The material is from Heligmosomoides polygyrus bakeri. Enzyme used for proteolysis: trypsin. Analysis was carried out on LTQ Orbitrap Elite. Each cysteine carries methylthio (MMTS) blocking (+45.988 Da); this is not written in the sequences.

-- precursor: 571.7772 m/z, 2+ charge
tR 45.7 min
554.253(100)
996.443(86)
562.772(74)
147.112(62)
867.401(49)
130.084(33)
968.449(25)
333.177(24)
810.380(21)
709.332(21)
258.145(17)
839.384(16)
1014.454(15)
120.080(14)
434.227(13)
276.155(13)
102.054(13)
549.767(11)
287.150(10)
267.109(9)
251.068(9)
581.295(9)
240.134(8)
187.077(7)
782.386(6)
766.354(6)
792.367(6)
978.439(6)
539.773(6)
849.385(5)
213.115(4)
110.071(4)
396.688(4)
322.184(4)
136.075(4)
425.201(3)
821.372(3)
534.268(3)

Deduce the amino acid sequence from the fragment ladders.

Neutral mass 1141.540 Da (precursor m/z 571.7772, 2+).

With water plus a proton (19.018) as the starting point, the y ladder from the C-terminus reads:
y1 147.112: +128.094 = K
y2 276.155: +129.043 = E
y3 333.177: +57.022 = G
y4 434.227: +101.050 = T
y5 581.295: +147.068 = F
y7 839.384: +258.089 = tentatively E + E
From the last y ion up to MH+: 303.16 = a gap, perhaps F + R

b series (read from the N-terminus; start 1.007, a proton):
b ion 709.332: +708.325 = a gap of unknown composition
b ion 810.380: +101.048 = T
b ion 867.401: +57.021 = G
b ion 996.443: +129.042 = E
From the last b ion to the whole peptide (MH+, less water): 128.09 = K

So far the sequence reads [gap 303.16][gap 258.089]FTGEK, with masses in place of the unread parts.

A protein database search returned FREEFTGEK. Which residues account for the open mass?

Gap 303.16 -> FR (303.170)
Gap 258.089 -> EE (258.085)
Its calculated mass is 1141.540 Da, and the precursor gives 1141.540.

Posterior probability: 99%
Fragment matches:
- y1, 147.112
- y2, 276.155
- y3, 333.177
- y4, 434.227
- y5, 581.295
- y7, 839.384
- b5, 709.332
- b6, 810.380
- b7, 867.401
- b8, 996.443
- y1-NH3, 130.084
- y2-H2O, 258.145
- y7-H2O, 821.372
- b2-NH3, 287.150
- b6-H2O, 792.367
- b6-H2O++, 396.688
- b7-H2O, 849.385
- b7-H2O++, 425.201
- b8-H2O, 978.439
- a6, 782.386
- a8, 968.449
- prec-H2O++, 562.772
- immonium E, 102.054
- immonium F, 120.080